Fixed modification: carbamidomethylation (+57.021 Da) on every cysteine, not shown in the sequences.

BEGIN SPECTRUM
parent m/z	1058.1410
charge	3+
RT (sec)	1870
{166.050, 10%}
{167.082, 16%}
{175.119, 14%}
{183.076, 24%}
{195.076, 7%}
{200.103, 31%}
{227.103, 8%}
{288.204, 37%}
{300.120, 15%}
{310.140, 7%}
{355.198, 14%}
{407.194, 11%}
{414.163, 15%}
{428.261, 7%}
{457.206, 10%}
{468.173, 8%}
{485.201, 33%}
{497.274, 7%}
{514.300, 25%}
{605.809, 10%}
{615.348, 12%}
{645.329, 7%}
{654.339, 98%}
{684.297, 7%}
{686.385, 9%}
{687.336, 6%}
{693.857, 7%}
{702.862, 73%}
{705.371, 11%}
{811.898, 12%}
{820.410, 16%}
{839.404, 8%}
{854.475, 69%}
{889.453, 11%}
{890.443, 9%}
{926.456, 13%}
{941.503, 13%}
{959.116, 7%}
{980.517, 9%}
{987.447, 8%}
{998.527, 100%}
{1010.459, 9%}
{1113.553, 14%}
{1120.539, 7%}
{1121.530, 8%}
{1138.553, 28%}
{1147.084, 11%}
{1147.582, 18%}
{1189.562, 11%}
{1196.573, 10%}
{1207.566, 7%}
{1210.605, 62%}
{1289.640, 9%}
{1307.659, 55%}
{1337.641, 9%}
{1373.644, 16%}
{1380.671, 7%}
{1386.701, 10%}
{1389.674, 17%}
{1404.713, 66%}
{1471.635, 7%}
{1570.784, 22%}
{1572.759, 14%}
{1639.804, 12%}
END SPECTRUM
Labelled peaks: 175.119 = y1+, 288.204 = y2+, 514.300 = y4+, 615.348 = y5+, 686.385 = y6+, 854.475 = y8+, 941.503 = y9+, 998.527 = y10+, 1113.553 = y11+, 1210.605 = y12+, 605.809 = y12++, 1307.659 = y13+, 654.339 = y13++, 1404.713 = y14+, 702.862 = y14++, 200.103 = b2+, 684.297 = b7+, 1337.641 = b13+, 497.274 = y4-NH3+, 980.517 = y10-H2O+, 1289.640 = y13-H2O+, 645.329 = y13-H2O++, 1386.701 = y14-H2O+, 693.857 = y14-H2O++, 1570.784 = y16-H3PO4+, 183.076 = b2-NH3+, 227.103 = internal PE, 300.120 = internal PSD, 310.140 = internal PPD, 355.198 = internal PEK, 407.194 = internal PPPD, 414.163 = internal PSDN, 428.261 = internal KGNK, 485.201 = internal PSDNA
First choice: AQPSDNAPEKGNKS[+79.9663]PS[+79.9663]PPPDGSPAATPEIR, almost certain
Calculated monoisotopic mass: 3171.3911 Da; Precursor error: +3.2 ppm; Explained intensity: 73%; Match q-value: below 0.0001; Measured neutral mass: 3171.401 Da

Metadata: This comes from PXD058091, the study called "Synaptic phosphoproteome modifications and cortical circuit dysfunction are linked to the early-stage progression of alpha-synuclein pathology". Sample: Mus musculus. Recorded for this sample: strain: C57; material: sensorimotor cortex homogenate; treatment: alpha-synuclein preformed fibrils; time: 3 months post-injection; extract: phosphopeptide enrichment (PolyMAC). The peptides come from proteins digested with trypsin. The peptide ions were fragmented by HCD; the mass spectrometer was Orbitrap Fusion Lumos.